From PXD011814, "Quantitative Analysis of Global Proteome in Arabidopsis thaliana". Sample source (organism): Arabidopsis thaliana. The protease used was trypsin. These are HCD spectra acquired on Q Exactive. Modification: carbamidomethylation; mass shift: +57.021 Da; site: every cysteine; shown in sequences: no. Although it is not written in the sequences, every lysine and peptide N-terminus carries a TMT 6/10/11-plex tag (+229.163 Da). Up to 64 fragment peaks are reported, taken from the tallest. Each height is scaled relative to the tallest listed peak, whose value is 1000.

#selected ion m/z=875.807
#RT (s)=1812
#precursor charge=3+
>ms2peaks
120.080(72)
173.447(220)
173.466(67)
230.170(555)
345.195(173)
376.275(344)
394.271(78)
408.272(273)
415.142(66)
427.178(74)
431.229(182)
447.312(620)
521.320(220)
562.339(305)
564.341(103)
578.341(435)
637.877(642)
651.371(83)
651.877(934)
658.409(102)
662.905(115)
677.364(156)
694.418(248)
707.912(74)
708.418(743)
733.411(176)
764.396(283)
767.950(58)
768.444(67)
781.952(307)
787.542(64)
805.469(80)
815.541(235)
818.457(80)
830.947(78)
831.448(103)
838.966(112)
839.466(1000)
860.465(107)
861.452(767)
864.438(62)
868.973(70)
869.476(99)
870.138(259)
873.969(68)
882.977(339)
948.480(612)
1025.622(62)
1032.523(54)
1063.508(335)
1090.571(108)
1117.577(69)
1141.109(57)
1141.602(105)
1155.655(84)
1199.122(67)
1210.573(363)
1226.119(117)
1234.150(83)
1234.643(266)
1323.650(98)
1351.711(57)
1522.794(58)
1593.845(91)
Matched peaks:
y1 +K	376.275
y2 +A	447.312
y3 +D	562.339
y4 +D	677.364
y5 +S	764.396
y6 +P	861.452
y6++	431.229
y7 +S	948.480
y8 +D	1063.508
y9 +F	1210.573
y10 +L	1323.650
y16++	1141.109
b1 +D	345.195
b3 +LK	815.541
b3++	408.272
b5++ +PE	521.320
b6++ +N	578.341
b7++ +F	651.877
b8++ +L	708.418
b9++ +F	781.952
b10++ +D	839.466
b11++ +S	882.977
b10-NH3++	830.947
b11-H2O++	873.969
a3	787.542
precursor-NH3+++	870.138
int PSDD	415.142
imm(F)	120.080
tag ion	230.170
b10-NH3++ 13C	831.448
y16++ 13C	1141.602
Interpretation: DLKPENFLFDSPSDDAK
ID confidence: 99%
Calculated monoisotopic mass: 2624.3942 Da | Share of listed intensity explained: 73% | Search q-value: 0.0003 | Species: Arabidopsis thaliana | Precursor neutral mass: 2624.399 Da